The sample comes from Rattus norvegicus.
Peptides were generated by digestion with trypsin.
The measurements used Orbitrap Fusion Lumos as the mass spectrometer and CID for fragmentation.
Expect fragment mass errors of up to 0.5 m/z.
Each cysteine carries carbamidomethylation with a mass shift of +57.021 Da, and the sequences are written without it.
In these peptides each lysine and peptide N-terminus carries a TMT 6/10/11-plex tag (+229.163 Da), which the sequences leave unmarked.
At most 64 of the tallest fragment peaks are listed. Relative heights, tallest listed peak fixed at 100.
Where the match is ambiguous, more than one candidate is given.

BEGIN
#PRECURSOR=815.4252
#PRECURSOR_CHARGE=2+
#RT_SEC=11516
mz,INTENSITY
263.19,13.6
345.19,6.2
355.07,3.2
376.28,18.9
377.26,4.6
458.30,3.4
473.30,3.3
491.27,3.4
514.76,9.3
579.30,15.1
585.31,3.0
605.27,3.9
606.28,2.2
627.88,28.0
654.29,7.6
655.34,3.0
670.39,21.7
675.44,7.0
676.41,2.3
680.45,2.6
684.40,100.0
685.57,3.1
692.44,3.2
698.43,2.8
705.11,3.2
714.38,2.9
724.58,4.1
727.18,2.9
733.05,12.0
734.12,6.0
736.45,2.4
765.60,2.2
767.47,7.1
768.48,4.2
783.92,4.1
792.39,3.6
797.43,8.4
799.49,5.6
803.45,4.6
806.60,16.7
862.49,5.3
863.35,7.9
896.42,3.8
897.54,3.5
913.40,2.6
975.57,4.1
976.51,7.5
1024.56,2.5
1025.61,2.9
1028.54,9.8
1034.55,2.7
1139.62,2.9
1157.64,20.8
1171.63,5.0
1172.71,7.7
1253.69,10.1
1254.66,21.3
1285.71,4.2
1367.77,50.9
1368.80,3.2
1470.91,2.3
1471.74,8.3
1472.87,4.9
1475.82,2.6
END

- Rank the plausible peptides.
  1) AFHITNDEPIPF: highly likely, 95%

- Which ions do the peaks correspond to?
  {"263.19": "y2", "376.28": "y3", "377.26": "y3 13C", "473.30": "y4", "514.76": "b7++", "579.30": "b8++", "627.88": "b9++", "670.39": "a4", "680.45": "b4-H2O", "684.40": "b10++", "698.43": "b4", "733.05": "b11++", "799.49": "b5", "806.60": "precursor-H2O++", "1028.54": "b7", "1139.62": "b8-H2O", "1157.64": "b8", "1254.66": "b9", "1367.77": "b10", "1368.80": "b10 13C"}